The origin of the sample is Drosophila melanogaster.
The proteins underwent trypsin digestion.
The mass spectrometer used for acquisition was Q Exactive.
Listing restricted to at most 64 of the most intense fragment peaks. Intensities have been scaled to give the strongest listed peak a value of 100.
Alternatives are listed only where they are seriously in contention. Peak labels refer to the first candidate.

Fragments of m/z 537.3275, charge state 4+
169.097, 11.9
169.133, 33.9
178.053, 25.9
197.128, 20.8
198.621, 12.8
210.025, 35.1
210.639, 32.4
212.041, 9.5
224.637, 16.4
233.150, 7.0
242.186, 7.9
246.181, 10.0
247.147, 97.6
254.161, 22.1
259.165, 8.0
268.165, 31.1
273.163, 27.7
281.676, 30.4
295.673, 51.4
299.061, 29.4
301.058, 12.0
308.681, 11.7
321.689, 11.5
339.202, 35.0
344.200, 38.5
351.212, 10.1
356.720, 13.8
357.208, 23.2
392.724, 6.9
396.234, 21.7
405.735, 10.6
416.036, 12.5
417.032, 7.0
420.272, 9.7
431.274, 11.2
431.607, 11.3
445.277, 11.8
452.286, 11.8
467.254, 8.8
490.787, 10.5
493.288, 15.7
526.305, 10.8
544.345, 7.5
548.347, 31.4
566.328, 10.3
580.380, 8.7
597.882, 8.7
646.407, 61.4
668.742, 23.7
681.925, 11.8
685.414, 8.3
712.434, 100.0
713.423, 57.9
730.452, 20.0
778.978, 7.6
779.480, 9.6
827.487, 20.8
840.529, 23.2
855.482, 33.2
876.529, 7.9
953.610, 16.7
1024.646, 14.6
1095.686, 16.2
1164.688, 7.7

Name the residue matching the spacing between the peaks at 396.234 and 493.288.
Taking the difference yields 97.054, in agreement with proline (P), residue mass 97.053.

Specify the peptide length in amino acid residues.
It contains 22 residues.

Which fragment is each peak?
712.434 [y7], 247.147 [b5^2], 646.407 [y13^2], 295.673 [b6^2], 344.200 [b7^2], 339.202 [internal APVA], 169.133 [internal PV-28], 855.482 [b9], 548.347 [y11^2], 268.165 [internal APV], 668.742 [y20^3], 840.529 [y8], 357.208 [y3-17], 254.161 [internal PR], 396.234 [b4], 197.128 [internal PV], 827.487 [a9], 730.452 [y15^2], 953.610 [y9], 1095.686 [y11], 493.288 [b5], 1024.646 [y10], 356.720 [y7^2], 198.621 [b4^2], 169.097 [internal AP], 445.277 [y4], 452.286 [internal PVAAL], 681.925 [y14^2], 431.607 [y13^3+i], 431.274 [y13^3], 526.305 [b11^2], 566.328 [internal PAVAQV], 351.212 [internal PRP], 246.181 [y2], 779.480 [y16^2+i], 597.882 [y12^2], 580.380 [internal PVAALK], 242.186 [internal LK], 778.978 [y16^2], 544.345 [y5], 392.724 [b8^2]

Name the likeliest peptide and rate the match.
AAPRPPPPAPVAALKPAVAQVK
Estimated probability: 0.99

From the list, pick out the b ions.
b4, b5, b6, b7, b8, b9 and b11.

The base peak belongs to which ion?
Ion: y7. m/z: 712.434. Corresponds to the last 7 residues (PAVAQVK), charge 1+.

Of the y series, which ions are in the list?
y2, y4, y5, y7, y8, y9, y10, y11, y12, y13, y14, y15, y16 and y20.

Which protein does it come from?
Dihydrolipoyllysine-residue succinyltransferase component of 2-oxoglutarate dehydrogenase complex, mitochondrial (Dlst, Q9VGQ1), residues 202 to 223.